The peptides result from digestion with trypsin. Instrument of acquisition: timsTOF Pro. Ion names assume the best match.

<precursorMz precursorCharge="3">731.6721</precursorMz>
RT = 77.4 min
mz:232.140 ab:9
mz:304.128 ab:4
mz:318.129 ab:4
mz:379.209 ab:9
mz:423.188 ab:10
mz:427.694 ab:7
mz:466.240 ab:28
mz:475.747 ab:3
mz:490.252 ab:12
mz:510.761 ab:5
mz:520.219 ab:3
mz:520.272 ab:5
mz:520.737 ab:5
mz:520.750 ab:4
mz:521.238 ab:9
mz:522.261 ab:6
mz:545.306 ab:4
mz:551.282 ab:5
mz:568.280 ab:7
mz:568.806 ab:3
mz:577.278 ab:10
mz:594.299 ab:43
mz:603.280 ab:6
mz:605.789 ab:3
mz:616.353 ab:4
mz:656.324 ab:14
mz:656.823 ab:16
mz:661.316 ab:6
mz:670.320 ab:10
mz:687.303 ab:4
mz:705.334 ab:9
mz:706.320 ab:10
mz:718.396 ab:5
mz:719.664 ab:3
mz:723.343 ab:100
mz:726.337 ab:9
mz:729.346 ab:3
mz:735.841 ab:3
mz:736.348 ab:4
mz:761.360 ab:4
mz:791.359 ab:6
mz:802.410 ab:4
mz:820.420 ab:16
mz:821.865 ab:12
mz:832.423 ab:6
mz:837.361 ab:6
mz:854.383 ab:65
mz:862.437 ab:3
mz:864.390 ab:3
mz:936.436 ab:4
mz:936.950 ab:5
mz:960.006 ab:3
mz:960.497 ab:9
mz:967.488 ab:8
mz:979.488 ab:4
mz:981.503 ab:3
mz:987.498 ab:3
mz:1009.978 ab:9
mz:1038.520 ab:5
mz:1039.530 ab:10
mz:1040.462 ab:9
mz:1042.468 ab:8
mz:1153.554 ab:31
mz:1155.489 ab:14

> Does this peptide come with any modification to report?
No modification to report.

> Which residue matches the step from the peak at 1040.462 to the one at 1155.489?
The observed gap, 115.027, agrees with the residue mass of aspartate (D), 115.027.

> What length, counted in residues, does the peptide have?
Peptide length = 19 residues.

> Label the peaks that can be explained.
| m/z | ion |
|---|---|
| 232.140 | y2+ |
| 379.209 | y3+ |
| 466.240 | y4+ |
| 594.299 | y5+ |
| 723.343 | y6+ |
| 854.383 | y7+ |
| 427.694 | y7++ |
| 1040.462 | y8+ |
| 520.737 | y8++ |
| 1155.489 | y9+ |
| 687.303 | y11++ |
| 821.865 | y14++ |
| 936.436 | y16++ |
| 1009.978 | y17++ |
| 423.188 | b4+ |
| 551.282 | b5+ |
| 820.420 | b8+ |
| 967.488 | b9+ |
| 1038.520 | b10+ |
| 1153.554 | b11+ |
| 577.278 | b11++ |
| 670.320 | b12++ |
| 735.841 | b13++ |
| 864.390 | b15++ |
| 705.334 | y6-H2O+ |
| 706.320 | y6-NH3+ |
| 837.361 | y7-NH3+ |
| 304.128 | b3-H2O+ |
| 802.410 | b8-H2O+ |
| 510.761 | b10-H2O++ |
| 568.280 | b11-H2O++ |
| 661.316 | b12-H2O++ |
| 791.359 | b14-H2O++ |
| 318.129 | int. WM |
| 520.219 | int. FADW |
| 603.280 | int. PATFAD |
| 736.348 | b13++ 13C |

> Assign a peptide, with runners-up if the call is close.
SSFTKPATFADWMEQSFGR (secure)

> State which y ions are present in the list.
y2, y3, y4, y5, y6, y7, y8, y9, y11, y14, y16 and y17.

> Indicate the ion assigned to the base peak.
For m/z 723.343, the assignment is y6+: the last 6 residues (EQSFGR), charge 1+.

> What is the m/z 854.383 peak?
The peak at m/z 854.383 is y7+: the last 7 residues (MEQSFGR), charge 1+.